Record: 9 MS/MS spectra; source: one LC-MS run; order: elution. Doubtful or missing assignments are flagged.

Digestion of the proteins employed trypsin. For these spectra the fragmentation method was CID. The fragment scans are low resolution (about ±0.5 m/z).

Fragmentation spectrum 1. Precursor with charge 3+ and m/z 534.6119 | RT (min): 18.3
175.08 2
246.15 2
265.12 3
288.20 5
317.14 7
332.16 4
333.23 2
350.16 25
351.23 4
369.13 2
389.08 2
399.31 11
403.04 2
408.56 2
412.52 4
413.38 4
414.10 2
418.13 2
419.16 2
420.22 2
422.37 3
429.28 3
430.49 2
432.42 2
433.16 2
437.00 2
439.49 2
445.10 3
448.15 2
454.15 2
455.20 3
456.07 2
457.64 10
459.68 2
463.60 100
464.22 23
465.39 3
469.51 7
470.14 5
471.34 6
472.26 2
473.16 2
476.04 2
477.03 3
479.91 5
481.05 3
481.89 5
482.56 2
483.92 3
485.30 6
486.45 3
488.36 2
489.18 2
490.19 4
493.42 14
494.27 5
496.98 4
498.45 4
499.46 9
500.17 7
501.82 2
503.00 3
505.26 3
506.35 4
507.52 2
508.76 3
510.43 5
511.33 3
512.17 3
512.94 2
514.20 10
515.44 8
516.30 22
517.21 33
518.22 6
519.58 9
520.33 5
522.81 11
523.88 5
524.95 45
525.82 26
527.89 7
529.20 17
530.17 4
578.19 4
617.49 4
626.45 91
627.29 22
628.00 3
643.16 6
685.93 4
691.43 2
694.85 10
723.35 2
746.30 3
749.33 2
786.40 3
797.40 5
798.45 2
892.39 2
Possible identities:
* LVHPDKNPGNPDAAR isolated at M+1 - 0.99
Calculated mass: 1599.8118 Da
Explained intensity: 37%
Backbone bonds with an ion: 6 of 14
Measured neutral mass: 1600.814 Da (M+1 peak)
Stretches of unproven order: L1-V2, P4-N7, P8-N10, P11-D12, A14-R15
Fragment assignments:
m/z 246.15: y2 +AR
m/z 317.14: y3 +A
m/z 529.20: y5 +PD
m/z 797.40: y8 +PGN
m/z 399.31: y8 2+
m/z 626.45: y12 2+
m/z 694.85: y13 2+ +H
m/z 463.60: y13 3+
m/z 350.16: b3 +LVH
m/z 351.23: b3 13C
m/z 530.17: y5 13C
m/z 798.45: y8 13C

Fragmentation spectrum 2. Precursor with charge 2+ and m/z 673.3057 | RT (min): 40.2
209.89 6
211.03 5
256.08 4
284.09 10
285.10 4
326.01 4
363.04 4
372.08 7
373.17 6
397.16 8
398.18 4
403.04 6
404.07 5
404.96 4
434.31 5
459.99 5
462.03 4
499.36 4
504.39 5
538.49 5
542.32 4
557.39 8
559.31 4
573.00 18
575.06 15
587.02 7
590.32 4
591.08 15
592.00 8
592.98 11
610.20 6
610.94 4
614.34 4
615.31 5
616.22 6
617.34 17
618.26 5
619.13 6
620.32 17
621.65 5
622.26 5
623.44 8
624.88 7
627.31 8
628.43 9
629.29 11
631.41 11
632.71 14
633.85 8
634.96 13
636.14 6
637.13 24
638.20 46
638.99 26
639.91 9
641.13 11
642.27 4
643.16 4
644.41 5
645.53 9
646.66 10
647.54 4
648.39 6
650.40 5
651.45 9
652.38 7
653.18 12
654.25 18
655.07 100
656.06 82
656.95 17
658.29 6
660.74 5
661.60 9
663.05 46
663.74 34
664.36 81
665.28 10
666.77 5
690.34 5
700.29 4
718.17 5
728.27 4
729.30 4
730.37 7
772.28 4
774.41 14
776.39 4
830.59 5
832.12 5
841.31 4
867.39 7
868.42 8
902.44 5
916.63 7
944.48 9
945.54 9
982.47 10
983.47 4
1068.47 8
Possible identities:
* C(cam)AMDHILEAER isolated at M+1 - 0.70
* something unlisted - 0.30
Measured neutral mass: 1344.597 Da (M+1 peak)
Fragment assignments:
m/z 504.39: y4
m/z 617.34: y5 +L
m/z 730.37: y6 +I
m/z 867.39: y7 +H
m/z 982.47: y8 +D
m/z 592.98: y10 2+ +AM
m/z 363.04: b3 +C(cam)AM
m/z 615.31: b5 +DH
m/z 728.27: b6 +I
m/z 841.31: b7 +L
m/z 663.74: precursor-H2O 2+
m/z 618.26: y5 13C
m/z 983.47: y8 13C

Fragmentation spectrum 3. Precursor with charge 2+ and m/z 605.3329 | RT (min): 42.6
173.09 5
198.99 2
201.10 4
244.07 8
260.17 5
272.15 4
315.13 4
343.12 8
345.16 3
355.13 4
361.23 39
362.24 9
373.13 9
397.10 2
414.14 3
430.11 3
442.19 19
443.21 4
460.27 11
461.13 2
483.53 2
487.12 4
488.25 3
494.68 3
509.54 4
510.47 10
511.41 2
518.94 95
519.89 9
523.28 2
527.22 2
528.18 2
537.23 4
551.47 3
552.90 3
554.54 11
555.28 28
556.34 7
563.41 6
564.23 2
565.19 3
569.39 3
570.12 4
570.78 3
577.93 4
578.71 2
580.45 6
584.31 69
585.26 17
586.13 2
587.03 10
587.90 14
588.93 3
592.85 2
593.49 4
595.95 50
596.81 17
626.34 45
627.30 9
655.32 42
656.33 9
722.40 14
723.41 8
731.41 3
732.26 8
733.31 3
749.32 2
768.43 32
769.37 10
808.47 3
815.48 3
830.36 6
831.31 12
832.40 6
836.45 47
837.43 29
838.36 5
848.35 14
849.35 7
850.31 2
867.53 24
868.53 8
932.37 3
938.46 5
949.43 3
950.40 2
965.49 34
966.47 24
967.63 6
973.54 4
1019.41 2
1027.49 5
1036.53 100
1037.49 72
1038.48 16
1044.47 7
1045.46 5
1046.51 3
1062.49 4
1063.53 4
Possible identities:
* N(deam)GAVVLAPTNPR - 0.95
Calculated mass: 1208.6513 Da
Explained intensity: 36%
Backbone bonds with an ion: 8 of 11
Measured neutral mass: 1208.651 Da
Stretches of unproven order: N1-G2, T9-N10, P11-R12
Fragment assignments:
m/z 272.15: y2 +PR
m/z 584.31: y5 +PTN
m/z 655.32: y6 +A
m/z 768.43: y7 +L
m/z 867.53: y8 +V
m/z 173.09: b2 +N(deam)G
m/z 244.07: b3 +A
m/z 343.12: b4 +V
m/z 442.19: b5 +V
m/z 555.28: b6 +L
m/z 626.34: b7 +A
m/z 723.41: b8 +P
m/z 938.46: b10 +TN
m/z 510.47: y10-H2O 2+
m/z 537.23: b6-H2O
m/z 315.13: a4
m/z 414.14: a5
m/z 595.95: precursor-H2O 2+
m/z 443.21: b5 13C
m/z 556.34: b6 13C
m/z 585.26: y5 13C
m/z 627.30: b7 13C
m/z 656.33: y6 13C
m/z 769.37: y7 13C
m/z 868.53: y8 13C

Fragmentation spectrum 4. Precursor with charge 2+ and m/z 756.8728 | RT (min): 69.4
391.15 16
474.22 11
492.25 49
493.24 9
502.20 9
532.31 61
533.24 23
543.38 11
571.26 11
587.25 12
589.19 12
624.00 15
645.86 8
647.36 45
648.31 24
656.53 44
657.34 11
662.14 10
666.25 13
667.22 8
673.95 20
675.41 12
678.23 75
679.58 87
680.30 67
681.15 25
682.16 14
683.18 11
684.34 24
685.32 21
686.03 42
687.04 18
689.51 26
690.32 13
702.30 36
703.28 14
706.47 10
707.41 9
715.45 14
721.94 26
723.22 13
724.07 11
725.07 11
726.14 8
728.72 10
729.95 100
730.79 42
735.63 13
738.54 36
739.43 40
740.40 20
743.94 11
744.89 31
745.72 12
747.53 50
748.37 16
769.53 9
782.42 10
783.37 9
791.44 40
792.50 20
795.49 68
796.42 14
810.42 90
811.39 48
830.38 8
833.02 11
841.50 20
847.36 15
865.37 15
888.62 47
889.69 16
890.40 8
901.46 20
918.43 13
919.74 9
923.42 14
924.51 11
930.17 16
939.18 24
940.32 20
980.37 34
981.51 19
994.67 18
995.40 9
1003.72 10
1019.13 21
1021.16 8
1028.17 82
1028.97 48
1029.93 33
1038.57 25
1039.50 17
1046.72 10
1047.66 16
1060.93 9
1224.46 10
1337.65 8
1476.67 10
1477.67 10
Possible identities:
* SLSGEDIYDPFLR isolated at M+1 - 0.99
Calculated mass: 1510.7304 Da
Explained intensity: 28%
Backbone bonds with an ion: 7 of 12
Measured neutral mass: 1511.731 Da (M+1 peak)
Stretches of unproven order: S1-L2, S3-E5, P10-L12
Fragment assignments:
m/z 532.31: y4
m/z 647.36: y5 +D
m/z 810.42: y6 +Y
m/z 923.42: y7 +I
m/z 1038.57: y8 +D
m/z 656.53: y11 2+ +SGE
m/z 474.22: b5
m/z 589.19: b6 +D
m/z 702.30: b7 +I
m/z 865.37: b8 +Y
m/z 980.37: b9 +D
m/z 1337.65: b12 +PFL
m/z 571.26: b6-H2O
m/z 684.34: b7-H2O
m/z 847.36: b8-H2O
m/z 1224.46: b11 or y10
m/z 747.53: precursor-H2O 2+
m/z 533.24: y4 13C
m/z 648.31: y5 13C
m/z 703.28: b7 13C
m/z 811.39: y6 13C
m/z 981.51: b9 13C
m/z 1039.50: y8 13C

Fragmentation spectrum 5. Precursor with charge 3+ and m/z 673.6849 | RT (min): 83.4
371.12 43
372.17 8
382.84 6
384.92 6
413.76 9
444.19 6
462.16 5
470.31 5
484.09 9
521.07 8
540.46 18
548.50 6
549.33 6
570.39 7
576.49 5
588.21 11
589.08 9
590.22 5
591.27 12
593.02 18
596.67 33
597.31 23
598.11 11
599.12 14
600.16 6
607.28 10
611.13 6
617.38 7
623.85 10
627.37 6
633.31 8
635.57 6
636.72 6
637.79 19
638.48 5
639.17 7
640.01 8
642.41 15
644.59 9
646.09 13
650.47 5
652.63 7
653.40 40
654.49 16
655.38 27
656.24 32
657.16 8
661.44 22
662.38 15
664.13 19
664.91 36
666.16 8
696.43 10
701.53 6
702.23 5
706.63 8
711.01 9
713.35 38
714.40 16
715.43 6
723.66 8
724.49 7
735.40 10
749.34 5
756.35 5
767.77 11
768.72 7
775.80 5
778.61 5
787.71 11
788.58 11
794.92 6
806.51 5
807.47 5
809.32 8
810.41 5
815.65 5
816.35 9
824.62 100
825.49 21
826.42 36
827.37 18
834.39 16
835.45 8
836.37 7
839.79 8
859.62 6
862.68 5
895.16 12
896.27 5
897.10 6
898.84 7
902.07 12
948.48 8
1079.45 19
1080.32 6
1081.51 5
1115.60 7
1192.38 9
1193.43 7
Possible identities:
* SQDLYQVNMILDNLPVR isolated at M+1 - 0.99
Calculated mass: 2017.0303 Da
Explained intensity: 43%
Backbone bonds with an ion: 12 of 16
Measured neutral mass: 2018.033 Da (M+1 peak)
Stretches of unproven order: S1-Q2, D3-L4, P15-R17
Fragment assignments:
m/z 371.12: y3 +PVR
m/z 713.35: y6 +DNL
m/z 826.42: y7 +L
m/z 413.76: y7 2+
m/z 470.31: y8 2+ +I
m/z 593.02: y10 2+ +NM
m/z 642.41: y11 2+ +V
m/z 706.63: y12 2+ +Q
m/z 902.07: y15 2+ +DLY
m/z 444.19: b4
m/z 607.28: b5 +Y
m/z 735.40: b6 +Q
m/z 834.39: b7 +V
m/z 948.48: b8 +N
m/z 1079.45: b9 +M
m/z 540.46: b9 2+
m/z 596.67: b10 2+ +I
m/z 653.40: b11 2+ +L
m/z 711.01: b12 2+ +D
m/z 767.77: b13 2+ +N
m/z 824.62: b14 2+ +L
m/z 816.35: b7-H2O
m/z 372.17: y3 13C
m/z 714.40: y6 13C
m/z 827.37: y7 13C
m/z 1080.32: b9 13C

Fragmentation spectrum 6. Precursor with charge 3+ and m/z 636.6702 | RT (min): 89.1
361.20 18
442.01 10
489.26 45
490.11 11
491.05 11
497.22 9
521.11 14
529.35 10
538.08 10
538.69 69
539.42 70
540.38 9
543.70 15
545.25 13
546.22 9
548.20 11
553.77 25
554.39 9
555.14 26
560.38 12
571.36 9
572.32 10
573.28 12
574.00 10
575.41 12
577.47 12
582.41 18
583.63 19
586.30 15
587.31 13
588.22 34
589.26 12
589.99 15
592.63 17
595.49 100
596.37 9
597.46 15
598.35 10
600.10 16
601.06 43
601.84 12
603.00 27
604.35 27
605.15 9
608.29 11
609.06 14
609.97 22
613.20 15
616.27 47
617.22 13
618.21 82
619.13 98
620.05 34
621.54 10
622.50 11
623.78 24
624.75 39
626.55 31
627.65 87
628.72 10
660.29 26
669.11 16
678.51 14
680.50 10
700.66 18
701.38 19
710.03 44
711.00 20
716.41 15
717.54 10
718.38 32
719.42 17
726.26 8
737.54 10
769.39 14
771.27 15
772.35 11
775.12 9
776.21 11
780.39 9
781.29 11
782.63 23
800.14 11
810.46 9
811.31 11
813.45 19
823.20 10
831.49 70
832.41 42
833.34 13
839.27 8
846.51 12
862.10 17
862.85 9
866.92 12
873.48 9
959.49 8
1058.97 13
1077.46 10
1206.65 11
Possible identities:
* ALADSLFLPYDLVQDAR isolated at M+1 - 0.99
Calculated mass: 1905.9836 Da
Explained intensity: 26%
Backbone bonds with an ion: 9 of 16
Measured neutral mass: 1906.989 Da (M+1 peak)
Stretches of unproven order: A1-L2, A3-L6, P9-D11, D15-A16
Fragment assignments:
m/z 361.20: y3 +DAR
m/z 489.26: y4 +Q
m/z 588.22: y5 +V
m/z 701.38: y6 +L
m/z 538.69: y9 2+ +PYD
m/z 595.49: y10 2+ +L
m/z 669.11: y11 2+ +F
m/z 862.10: y15 2+
m/z 571.36: b6
m/z 718.38: b7 +F
m/z 1206.65: b11
m/z 710.03: b13 2+ +LV
m/z 866.92: b16 2+ +QDA
m/z 831.49: b8 or b15 2+
m/z 490.11: y4 13C
m/z 589.26: y5 13C
m/z 719.42: b7 13C

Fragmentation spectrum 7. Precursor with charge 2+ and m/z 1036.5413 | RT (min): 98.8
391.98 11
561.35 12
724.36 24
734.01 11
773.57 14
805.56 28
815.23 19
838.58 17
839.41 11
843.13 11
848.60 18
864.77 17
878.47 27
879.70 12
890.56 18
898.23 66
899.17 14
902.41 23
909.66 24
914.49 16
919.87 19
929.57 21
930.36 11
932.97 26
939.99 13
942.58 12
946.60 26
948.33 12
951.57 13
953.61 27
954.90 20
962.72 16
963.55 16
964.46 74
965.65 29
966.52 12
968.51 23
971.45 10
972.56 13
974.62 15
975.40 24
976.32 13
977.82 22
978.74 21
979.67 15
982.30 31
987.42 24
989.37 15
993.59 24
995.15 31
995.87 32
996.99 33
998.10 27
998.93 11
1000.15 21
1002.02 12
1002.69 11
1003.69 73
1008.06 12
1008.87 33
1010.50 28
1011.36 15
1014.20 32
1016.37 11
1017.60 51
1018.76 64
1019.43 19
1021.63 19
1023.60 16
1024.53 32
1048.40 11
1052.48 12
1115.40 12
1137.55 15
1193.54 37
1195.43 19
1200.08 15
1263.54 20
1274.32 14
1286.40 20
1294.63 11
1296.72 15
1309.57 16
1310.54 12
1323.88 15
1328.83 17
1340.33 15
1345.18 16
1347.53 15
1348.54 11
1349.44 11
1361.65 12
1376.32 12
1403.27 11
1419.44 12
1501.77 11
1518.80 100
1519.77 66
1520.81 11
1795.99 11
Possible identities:
* YIFEPIDGLADLYLSVSR isolated at M+1 - 0.50
* something unlisted - 0.50
Measured neutral mass: 2071.068 Da (M+1 peak)
Fragment assignments:
m/z 561.35: y5
m/z 724.36: y6 +Y
m/z 1023.60: y9 +ADL
m/z 1193.54: y11 +GL
m/z 1518.80: y14 +PID
m/z 898.23: y16 2+ +FE
m/z 878.47: b7
m/z 1048.40: b9 +GL
m/z 1347.53: b12 +ADL
m/z 1501.77: y14-NH3
m/z 1348.54: b12 13C
m/z 1519.77: y14 13C

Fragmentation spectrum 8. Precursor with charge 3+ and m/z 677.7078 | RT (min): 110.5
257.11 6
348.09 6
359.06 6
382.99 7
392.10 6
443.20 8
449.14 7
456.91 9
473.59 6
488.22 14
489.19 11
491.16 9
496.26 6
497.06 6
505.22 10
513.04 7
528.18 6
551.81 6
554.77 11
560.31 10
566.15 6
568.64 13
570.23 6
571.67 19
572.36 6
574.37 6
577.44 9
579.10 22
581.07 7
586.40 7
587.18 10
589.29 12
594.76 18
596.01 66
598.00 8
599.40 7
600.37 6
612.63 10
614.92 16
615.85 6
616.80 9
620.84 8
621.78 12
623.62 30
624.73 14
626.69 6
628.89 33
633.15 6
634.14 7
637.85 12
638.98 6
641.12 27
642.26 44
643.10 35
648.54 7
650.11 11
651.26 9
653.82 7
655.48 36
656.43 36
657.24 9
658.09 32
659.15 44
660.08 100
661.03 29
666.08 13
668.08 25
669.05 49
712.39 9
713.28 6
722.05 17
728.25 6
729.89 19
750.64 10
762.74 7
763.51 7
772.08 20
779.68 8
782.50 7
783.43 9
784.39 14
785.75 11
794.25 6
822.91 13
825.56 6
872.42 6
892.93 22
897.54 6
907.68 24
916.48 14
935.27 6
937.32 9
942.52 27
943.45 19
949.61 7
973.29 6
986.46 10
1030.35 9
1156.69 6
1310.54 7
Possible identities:
* VVEADVVALTEALMTELVK isolated at M+1 - 0.80
* something unlisted - 0.20
Measured neutral mass: 2030.102 Da (M+1 peak)
Fragment assignments:
m/z 488.22: y4
m/z 589.29: y5 +T
m/z 660.08: y12 2+
m/z 916.48: y17 2+
m/z 712.39: b7
m/z 783.43: b8 +A
m/z 599.40: b12 2+
m/z 772.08: b15 2+ +LMT
m/z 892.93: b17 2+ +EL
m/z 942.52: b18 2+ +V
m/z 572.36: y5-NH3
m/z 907.68: y17-H2O 2+
m/z 496.26: b5-H2O
m/z 554.77: b11-H2O 2+

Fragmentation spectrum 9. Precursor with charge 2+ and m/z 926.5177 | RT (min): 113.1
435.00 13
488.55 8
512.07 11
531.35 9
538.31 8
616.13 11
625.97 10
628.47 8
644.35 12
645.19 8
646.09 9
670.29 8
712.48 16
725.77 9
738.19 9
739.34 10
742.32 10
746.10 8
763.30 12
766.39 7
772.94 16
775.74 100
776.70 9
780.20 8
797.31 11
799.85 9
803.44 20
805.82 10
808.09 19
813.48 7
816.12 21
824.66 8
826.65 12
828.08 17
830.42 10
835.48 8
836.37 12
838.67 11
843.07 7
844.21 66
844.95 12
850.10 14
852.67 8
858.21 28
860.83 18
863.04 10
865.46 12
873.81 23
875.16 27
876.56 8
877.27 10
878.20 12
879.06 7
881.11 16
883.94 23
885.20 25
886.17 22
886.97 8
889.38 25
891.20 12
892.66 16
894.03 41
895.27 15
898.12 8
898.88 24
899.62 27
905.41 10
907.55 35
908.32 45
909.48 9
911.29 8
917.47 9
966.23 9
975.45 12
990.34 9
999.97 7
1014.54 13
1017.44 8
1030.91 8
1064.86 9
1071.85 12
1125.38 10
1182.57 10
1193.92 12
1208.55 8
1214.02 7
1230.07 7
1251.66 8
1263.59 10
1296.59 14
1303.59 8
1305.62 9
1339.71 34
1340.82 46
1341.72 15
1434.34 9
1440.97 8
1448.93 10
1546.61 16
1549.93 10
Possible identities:
* DGEPLPEGLLWLLLTGK isolated at M+1 - 0.99
Calculated mass: 1850.0190 Da
Explained intensity: 20%
Backbone bonds with an ion: 8 of 16
Measured neutral mass: 1851.021 Da (M+1 peak)
Stretches of unproven order: D1-E3, P4-L5, P6-E7, G8-L9, T15-K17
Fragment assignments:
m/z 531.35: y5
m/z 644.35: y6 +L
m/z 830.42: y7 +W
m/z 1339.71: y12
m/z 670.29: y12 2+
m/z 1549.93: y14 +PL
m/z 775.74: y14 2+
m/z 512.07: b5
m/z 738.19: b7 +PE
m/z 908.32: b9 +GL
m/z 1546.61: b14
m/z 813.48: y7-NH3
m/z 766.39: y14-H2O 2+
m/z 1303.59: b12-NH3
m/z 909.48: b9 13C